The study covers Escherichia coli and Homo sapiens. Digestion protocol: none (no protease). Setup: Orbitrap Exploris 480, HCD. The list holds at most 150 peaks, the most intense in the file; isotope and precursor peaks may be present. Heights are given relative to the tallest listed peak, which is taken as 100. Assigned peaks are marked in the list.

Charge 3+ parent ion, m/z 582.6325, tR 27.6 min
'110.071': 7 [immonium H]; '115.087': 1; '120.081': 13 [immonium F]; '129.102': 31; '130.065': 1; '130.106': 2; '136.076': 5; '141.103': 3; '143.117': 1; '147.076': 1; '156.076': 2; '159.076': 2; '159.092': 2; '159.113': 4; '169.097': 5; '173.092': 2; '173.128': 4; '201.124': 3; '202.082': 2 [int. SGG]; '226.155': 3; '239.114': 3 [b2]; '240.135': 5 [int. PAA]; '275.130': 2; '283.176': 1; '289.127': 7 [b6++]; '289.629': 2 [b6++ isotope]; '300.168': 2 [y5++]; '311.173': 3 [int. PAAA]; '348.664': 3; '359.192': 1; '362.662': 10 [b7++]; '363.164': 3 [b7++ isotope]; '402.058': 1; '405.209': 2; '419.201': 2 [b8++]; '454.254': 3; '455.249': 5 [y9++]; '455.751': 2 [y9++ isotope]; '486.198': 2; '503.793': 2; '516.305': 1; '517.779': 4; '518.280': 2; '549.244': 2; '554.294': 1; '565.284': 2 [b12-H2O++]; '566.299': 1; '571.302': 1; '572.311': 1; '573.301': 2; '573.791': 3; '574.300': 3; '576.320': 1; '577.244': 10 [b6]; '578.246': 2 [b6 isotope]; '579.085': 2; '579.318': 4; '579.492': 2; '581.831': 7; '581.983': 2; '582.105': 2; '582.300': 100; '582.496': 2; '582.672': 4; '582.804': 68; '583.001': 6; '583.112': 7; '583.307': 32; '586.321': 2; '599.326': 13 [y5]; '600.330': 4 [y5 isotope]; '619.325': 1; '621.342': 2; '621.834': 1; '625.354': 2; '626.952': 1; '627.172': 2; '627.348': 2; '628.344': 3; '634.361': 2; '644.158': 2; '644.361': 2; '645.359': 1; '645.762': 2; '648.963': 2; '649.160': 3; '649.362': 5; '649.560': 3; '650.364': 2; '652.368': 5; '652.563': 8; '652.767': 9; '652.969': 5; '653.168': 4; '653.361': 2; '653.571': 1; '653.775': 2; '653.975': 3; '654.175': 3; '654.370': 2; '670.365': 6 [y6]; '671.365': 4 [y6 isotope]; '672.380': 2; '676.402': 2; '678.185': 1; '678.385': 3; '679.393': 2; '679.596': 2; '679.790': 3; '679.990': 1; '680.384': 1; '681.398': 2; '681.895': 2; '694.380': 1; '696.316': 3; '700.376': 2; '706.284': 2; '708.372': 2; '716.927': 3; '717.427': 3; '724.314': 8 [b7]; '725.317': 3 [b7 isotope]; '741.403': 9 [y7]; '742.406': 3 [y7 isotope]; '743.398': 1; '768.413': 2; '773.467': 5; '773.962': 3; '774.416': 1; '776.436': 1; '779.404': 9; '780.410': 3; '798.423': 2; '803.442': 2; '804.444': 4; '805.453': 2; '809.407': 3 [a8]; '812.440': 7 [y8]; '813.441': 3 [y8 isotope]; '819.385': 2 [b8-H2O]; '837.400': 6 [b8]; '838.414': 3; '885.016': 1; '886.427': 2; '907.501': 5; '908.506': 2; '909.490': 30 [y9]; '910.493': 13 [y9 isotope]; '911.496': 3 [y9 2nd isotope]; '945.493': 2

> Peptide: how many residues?
17 residues long.

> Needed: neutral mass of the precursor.
The value is 1744.876 Da, the product of (m/z − 1.00728) and 3.

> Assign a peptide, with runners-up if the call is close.
THSGGHFIPAAAPQRQA - high

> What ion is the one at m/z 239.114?
The ion b2 gives the peak at m/z 239.114; it corresponds to the first 2 residues (TH), charge 1+.

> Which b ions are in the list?
b2, b6, b7 and b8.

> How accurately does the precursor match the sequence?
A theoretical m/z of 582.6325 puts the error at 0.0 ppm.